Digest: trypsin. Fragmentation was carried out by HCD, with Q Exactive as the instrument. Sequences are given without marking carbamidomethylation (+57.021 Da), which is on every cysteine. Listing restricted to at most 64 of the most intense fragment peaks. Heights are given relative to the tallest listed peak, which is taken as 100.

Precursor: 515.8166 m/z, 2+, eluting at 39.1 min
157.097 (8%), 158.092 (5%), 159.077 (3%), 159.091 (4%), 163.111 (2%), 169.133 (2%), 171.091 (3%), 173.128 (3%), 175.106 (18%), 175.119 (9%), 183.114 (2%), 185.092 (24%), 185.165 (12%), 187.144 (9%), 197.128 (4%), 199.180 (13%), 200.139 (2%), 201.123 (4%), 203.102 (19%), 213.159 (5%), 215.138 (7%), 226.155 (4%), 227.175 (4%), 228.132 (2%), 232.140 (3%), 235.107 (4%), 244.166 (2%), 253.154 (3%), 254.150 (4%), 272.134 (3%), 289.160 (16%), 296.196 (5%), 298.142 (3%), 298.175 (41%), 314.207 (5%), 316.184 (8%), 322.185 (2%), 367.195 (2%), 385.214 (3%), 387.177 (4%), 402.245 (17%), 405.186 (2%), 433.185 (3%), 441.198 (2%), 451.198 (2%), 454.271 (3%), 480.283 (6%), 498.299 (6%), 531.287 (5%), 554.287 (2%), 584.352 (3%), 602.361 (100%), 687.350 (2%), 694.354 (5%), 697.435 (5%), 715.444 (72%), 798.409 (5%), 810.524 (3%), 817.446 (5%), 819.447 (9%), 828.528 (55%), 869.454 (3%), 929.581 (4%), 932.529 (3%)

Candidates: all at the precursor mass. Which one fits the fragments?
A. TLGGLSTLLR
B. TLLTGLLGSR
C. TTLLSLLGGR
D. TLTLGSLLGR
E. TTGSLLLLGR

TTLLSLLGGR (C). b and y ions matched in the spectrum: 3 for A, 4 for B, 10 for C, 7 for D and 5 for E.

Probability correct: 99%
What each peak is: 158.092 = y(1)-NH3 | 173.128 = LS-CO internal | 175.106 = a(2) | 175.119 = y(1) | 183.114 = LS-H2O internal | 185.092 = b(2)-H2O | 187.144 = TL-CO internal | 197.128 = TL-H2O internal | 199.180 = LL-CO internal | 201.123 = LS internal | 203.102 = b(2) | 215.138 = TL internal | 227.175 = LL internal | 228.132 = LGG internal | 232.140 = y(2) | 272.134 = y(3)-NH3 | 289.160 = y(3) | 296.196 = LLS-H2O internal | 298.175 = b(3)-H2O | 314.207 = LLS internal | 316.184 = b(3) | 385.214 = y(4)-NH3 | 402.245 = y(4) | 584.352 = y(6)-H2O | 602.361 = y(6) | 697.435 = y(7)-H2O | 715.444 = y(7) | 810.524 = y(8)-H2O | 828.528 = y(8) | 929.581 = y(9)